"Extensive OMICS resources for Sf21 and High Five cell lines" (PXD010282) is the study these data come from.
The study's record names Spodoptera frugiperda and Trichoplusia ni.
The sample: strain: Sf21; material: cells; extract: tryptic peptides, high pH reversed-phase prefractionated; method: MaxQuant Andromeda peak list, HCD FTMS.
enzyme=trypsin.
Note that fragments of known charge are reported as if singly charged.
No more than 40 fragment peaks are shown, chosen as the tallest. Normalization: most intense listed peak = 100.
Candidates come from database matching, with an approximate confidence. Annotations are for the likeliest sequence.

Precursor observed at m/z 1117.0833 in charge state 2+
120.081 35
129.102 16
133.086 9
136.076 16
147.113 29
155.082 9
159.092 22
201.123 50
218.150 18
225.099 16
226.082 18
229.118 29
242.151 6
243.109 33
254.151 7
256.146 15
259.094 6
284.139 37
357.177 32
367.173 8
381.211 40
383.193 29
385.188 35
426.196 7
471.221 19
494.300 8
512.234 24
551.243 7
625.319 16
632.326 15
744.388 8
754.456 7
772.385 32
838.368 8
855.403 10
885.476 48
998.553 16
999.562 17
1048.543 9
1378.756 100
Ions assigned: 147.113 -> y(1) +K; 218.150 -> y(2) +A; 381.211 -> y(3) +Y; 494.300 -> y(4) +I; 754.456 -> y(6) +FL; 1378.756 -> y(12); 229.118 -> b(2) +DL; 357.177 -> b(3) +Q; 471.221 -> b(4) +N; 855.403 -> b(7) +PWT; 129.102 -> y(1)-H2O; 551.243 -> b(5)-NH3; 838.368 -> b(7)-NH3; 201.123 -> a(2); 155.082 -> int PG; 242.151 -> int LQ; 243.109 -> int QN; 254.151 -> int PGV; 256.146 -> int PW-CO; 259.094 -> int EE; 284.139 -> int PW; 383.193 -> int PGVE; 385.188 -> int PWT; 512.234 -> int PGVEE; 625.319 -> int PGVEEL; 120.081 -> immonium F; 136.076 -> immonium Y; 159.092 -> immonium W
What it could be:
1. DLQNPWTPGVEELFLIYAK | near certain, 99%
Modifications: none
Molecular formula: C106H157N23O30
Mass error: +2.4 ppm
Measured neutral mass: 2232.152 Da
Residues the ladder does not order: D1-L2, P5-T7, P8-L13, F14-L15